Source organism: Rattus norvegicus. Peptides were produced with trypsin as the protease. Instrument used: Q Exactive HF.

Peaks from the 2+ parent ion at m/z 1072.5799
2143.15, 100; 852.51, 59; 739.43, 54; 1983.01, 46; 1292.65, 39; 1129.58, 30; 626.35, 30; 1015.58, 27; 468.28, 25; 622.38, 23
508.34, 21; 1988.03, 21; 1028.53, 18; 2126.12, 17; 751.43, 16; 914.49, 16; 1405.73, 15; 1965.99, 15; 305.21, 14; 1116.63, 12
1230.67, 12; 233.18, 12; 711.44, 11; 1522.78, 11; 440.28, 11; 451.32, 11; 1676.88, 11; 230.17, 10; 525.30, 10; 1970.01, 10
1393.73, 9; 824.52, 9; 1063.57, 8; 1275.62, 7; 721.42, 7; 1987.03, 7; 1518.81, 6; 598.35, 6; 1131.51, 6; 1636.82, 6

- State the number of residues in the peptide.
  Residue count: 13.

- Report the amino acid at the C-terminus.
  K, that is, lysine.

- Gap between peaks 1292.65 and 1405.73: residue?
  Between the peaks lies a gap of 113.08, matching leucine or isoleucine (L/I), for which the residue mass is 113.08.

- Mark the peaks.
  451.32 = y1, 508.34 = y2, 622.38 = y3, 751.43 = y4, 914.49 = y5, 1028.53 = y6, 1129.58 = y7, 1292.65 = y8, 1405.73 = y9, 1518.81 = y10, 1676.88 = y12, 468.28 = b1, 525.30 = b2, 626.35 = b3, 739.43 = b4, 852.51 = b5, 1015.58 = b6, 1116.63 = b7, 1230.67 = b8, 1393.73 = b9, 1522.78 = b10, 1636.82 = b11, 1275.62 = y8-NH3, 721.42 = b4-H2O, 440.28 = a1, 598.35 = a3, 711.44 = a4, 824.52 = a5, 1063.57 = p-H2O(2+), 305.21 = cleaved tag

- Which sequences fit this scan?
  [+304.2071]-YGTLIYTNYENGK[+304.2071]
P(correct): 99%

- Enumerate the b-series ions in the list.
  b1, b2, b3, b4, b5, b6, b7, b8, b9, b10 and b11.

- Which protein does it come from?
  Glutathione S-transferase P (Gstp1, P04906), residues 104 to 116.

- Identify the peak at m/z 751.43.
  m/z: 751.43 | Ion: y4 | Description: the last 4 residues (ENGK), charge 1+